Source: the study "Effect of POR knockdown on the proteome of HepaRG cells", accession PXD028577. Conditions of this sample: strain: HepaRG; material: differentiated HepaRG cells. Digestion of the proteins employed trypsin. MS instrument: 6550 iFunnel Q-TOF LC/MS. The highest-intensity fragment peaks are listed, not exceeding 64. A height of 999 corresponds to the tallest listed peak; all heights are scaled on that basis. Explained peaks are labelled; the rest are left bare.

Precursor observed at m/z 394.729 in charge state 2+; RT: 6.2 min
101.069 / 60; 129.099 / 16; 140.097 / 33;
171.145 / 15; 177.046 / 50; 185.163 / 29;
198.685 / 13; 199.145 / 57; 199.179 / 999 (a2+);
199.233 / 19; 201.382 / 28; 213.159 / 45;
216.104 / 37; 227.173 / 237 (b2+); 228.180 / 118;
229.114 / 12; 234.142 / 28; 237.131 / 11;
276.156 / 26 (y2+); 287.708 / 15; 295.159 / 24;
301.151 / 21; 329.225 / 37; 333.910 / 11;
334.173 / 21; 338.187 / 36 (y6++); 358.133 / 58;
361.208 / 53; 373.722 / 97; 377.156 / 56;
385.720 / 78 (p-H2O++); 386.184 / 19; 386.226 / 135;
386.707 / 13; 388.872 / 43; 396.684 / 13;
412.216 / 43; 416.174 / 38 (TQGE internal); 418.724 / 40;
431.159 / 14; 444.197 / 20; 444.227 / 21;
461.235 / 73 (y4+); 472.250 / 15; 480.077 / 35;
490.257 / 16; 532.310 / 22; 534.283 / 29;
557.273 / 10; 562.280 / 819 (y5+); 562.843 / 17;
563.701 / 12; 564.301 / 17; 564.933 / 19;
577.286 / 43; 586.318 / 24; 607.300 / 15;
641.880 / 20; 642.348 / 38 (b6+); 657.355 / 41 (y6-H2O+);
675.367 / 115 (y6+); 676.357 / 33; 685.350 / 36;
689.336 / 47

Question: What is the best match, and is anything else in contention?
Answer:
* IITQGEK, 0.95

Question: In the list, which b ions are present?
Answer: b2 and b6.

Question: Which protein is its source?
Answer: cAMP-dependent protein kinase type II-alpha regulatory subunit (PRKAR2A, P13861), residues 288 to 294.